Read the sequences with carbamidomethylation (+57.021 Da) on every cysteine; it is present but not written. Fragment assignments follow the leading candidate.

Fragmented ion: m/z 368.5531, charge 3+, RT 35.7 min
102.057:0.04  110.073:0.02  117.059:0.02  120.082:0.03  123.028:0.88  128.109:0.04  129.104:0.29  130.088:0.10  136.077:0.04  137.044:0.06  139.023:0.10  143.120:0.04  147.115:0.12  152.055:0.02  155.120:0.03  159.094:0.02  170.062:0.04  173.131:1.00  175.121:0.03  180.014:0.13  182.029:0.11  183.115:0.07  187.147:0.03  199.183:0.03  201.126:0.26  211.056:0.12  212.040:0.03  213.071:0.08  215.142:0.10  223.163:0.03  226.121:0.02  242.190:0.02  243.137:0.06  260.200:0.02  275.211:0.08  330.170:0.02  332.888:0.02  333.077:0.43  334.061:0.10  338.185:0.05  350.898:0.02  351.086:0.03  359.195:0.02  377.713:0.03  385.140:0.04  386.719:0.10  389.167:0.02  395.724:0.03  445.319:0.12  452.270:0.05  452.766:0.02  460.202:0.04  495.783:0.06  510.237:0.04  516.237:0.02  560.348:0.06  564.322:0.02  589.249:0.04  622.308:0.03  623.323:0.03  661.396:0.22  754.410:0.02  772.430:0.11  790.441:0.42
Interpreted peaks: y1 at 147.115 | y2 at 275.211 | y4 at 445.319 | y4++ at 223.163 | y5 at 560.348 | y6 at 661.396 | y7 at 790.441 | y7++ at 395.724 | y8++ at 452.270 | y9++ at 495.783 | b2 at 201.126 | y1-H2O at 129.104 | y1-NH3 at 130.088 | y7-H2O at 772.430 | y7-H2O++ at 386.719 | b2-H2O at 183.115 | a2 at 173.131 | int IE-CO at 215.142 | int LK at 242.190 | int IE at 243.137 | int SIE at 330.170 | imm E at 102.057
Possible sequences:
1. ISIETDGLKK [99%]
Mods: none
Precursor neutral mass: 1102.637 Da
Residues the ladder does not order: G7-L8

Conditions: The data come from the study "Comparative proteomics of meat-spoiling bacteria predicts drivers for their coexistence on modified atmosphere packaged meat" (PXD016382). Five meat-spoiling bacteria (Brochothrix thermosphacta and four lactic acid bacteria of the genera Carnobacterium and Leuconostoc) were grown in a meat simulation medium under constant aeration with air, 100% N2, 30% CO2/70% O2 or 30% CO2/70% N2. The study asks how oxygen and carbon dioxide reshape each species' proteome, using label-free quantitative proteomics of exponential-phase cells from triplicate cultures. Sample conditions: material: bacterial cells; medium: meat simulation medium; time: exponential growth phase. Digested with trypsin. The instrument in this experiment was Q Exactive HF-X; ions were fragmented by HCD.